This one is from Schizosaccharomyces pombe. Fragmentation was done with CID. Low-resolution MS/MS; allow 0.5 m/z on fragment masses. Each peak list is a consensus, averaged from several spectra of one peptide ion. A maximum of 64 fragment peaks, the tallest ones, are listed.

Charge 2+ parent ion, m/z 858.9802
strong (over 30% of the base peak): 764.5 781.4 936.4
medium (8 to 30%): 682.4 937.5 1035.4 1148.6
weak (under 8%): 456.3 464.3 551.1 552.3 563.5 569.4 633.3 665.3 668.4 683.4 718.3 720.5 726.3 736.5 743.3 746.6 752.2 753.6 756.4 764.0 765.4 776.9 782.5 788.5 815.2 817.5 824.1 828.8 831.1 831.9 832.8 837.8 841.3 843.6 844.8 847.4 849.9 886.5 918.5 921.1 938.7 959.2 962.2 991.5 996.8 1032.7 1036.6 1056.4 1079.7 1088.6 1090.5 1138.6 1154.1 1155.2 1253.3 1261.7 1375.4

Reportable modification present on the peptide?
None to report.

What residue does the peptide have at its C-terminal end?
It is arginine (R).

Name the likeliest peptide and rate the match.
  DILNLLVPLYVDSSR | high, 99%

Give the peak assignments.
y4 at 464.3; y6 at 726.3; y8 at 936.4; y9 at 1035.4; y10 at 1148.6; b4 at 456.3; b5 at 569.4; b6 at 682.4; b7 at 781.4; b5-NH3 at 552.3; b6-NH3 at 665.3; b7-NH3 at 764.5; p-H2O^2 at 849.9; b6+i at 683.4; b7-NH3+i at 765.4; b7+i at 782.5; y8+i at 937.5; y9+i at 1036.6

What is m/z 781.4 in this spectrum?
m/z 781.4 is labelled b7, which refers to the first 7 residues (DILNLLV), charge 1+.